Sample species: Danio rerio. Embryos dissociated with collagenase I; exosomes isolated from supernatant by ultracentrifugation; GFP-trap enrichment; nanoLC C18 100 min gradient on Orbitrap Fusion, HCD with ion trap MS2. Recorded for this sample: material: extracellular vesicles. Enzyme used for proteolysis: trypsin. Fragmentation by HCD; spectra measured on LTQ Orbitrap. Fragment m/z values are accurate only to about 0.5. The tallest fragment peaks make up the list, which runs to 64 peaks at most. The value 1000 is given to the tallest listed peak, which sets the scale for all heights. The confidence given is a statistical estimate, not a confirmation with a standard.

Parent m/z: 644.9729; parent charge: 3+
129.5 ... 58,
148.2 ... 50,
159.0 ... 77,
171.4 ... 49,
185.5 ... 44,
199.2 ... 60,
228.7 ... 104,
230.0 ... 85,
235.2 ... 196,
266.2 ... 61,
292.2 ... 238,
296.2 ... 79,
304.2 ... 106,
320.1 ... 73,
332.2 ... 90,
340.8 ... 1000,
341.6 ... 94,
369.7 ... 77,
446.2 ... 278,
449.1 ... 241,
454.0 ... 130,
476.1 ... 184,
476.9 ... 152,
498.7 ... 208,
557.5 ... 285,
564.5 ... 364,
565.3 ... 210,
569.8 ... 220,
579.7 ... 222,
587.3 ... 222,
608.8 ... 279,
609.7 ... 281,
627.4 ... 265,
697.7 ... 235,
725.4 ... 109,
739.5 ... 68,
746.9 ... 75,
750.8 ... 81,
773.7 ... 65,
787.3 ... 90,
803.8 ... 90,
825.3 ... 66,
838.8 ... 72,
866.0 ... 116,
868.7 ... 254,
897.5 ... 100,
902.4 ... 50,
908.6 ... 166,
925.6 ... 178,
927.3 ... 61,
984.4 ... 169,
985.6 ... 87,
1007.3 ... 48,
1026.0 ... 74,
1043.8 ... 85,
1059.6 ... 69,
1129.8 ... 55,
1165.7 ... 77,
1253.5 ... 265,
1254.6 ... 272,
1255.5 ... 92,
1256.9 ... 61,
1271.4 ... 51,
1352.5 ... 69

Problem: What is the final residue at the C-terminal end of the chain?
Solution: Arginine, i.e. R.

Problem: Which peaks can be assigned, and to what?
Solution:
446.2	y4
292.2	y5^2+ +H
340.8	y6^2+ +P
1165.7	y11
803.8	y15^2+
199.2	b2 +TP
320.1	b6^2+
825.3	b8 +EG
569.8	b11^2+ +VIT
1253.5	b12 +D
627.4	b12^2+
587.3	b17^3+
750.8	y14-H2O^2+

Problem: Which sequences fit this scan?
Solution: TPESSHEGVITDPHSPSR 98%

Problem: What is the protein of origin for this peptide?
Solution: Endothelin-converting enzyme 1 (ece1, A0A8M1NC81), residues 715 to 732.

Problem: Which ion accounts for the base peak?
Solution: m/z 340.8 is labelled y6^2+, which refers to the last 6 residues (PHSPSR), charge 2+.

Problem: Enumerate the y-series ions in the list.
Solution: y4, y5, y6, y11 and y15.